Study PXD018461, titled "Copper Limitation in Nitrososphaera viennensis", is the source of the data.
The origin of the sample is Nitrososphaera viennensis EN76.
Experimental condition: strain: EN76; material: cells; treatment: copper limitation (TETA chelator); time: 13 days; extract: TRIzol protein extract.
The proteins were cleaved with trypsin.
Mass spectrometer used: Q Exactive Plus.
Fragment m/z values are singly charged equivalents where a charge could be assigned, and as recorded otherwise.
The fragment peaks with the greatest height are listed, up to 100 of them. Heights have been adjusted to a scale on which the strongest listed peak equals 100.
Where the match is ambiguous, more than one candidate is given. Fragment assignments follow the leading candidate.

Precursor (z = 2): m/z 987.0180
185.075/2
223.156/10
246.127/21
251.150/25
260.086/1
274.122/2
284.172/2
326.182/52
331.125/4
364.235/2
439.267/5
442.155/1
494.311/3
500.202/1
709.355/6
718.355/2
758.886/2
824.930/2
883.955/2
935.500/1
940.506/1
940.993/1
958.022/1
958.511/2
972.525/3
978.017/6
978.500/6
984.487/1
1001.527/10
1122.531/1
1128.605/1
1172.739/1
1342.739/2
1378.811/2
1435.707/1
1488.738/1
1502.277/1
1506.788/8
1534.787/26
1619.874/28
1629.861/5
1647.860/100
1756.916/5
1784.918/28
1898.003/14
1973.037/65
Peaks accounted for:
223.156,internal IH-CO
251.150,internal IH
326.182,y3
364.235,internal IHL
439.267,y4
500.202,b5-H2O
709.355,b13-H2O++
718.355,b13++
758.886,b14-H2O++
883.955,b16-H2O++
940.506,b17-H2O++
940.993,b17-NH3++
978.017,p-H2O++
978.500,p-NH3++
1001.527,b9
1342.739,y12
1435.707,b13
1506.788,a14
1534.787,b14
1619.874,a15
1629.861,b15-H2O
1647.860,b15
1756.916,a16
1784.918,b16
1898.003,b17
1973.037,p
Peptide call: EGTTELTLRPYSSVIHLG, fairly confident, 90%
Formula: C87H141N23O29; Calculated monoisotopic mass: 1972.0266 Da; Explained intensity: 88%; Cleavages seen: 7 of 17; From protein: RPA-like protein (NVIE_024700, A0A060HJJ6); Location: 464-481